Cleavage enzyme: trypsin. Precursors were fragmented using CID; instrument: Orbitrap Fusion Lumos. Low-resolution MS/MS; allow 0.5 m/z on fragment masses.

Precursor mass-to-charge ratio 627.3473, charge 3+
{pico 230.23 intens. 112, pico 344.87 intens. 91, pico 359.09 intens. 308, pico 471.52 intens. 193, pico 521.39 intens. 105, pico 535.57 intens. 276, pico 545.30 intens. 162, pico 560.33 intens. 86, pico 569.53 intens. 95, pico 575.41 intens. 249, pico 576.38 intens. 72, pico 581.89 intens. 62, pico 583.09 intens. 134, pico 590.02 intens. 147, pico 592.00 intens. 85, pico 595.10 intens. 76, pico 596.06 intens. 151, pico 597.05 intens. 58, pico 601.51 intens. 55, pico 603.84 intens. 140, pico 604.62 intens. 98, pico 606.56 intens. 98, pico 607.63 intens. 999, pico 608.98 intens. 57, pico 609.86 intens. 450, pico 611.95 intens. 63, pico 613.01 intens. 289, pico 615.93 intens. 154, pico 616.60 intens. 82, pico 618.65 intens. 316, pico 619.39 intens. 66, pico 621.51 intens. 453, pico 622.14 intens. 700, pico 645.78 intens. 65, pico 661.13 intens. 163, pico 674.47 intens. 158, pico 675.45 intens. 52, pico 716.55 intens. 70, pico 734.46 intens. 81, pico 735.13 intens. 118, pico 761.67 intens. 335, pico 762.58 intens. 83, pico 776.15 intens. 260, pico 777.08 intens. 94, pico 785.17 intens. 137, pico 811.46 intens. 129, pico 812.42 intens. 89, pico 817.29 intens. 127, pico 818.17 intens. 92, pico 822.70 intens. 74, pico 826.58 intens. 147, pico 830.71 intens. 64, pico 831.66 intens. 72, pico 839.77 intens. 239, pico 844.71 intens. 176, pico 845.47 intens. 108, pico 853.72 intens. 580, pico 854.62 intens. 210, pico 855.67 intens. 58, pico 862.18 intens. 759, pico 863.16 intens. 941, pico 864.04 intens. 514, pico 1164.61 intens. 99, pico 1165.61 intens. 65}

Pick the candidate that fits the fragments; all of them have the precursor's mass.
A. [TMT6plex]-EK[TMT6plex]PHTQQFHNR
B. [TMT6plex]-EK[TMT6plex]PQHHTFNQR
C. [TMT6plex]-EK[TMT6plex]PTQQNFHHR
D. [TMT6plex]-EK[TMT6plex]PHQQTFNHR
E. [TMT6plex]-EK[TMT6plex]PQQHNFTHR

E, sequence [TMT6plex]-EK[TMT6plex]PQQHNFTHR.

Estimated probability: 99%
Fragment annotation:
560.33  y4
674.47  y5
811.46  y6
1164.61  y9
583.09  y9^2
761.67  y10^2
716.55  b2
471.52  b4^2
535.57  b5^2
603.84  b6^2
661.13  b7^2
734.46  b8^2
785.17  b9^2
853.72  b10^2
569.53  b10^3
595.10  b6-H2O^2
776.15  b9-H2O^2
359.09  b1 or b2^2
621.51  prec-H2O^3
675.45  y5 M+1
1165.61  y9 M+1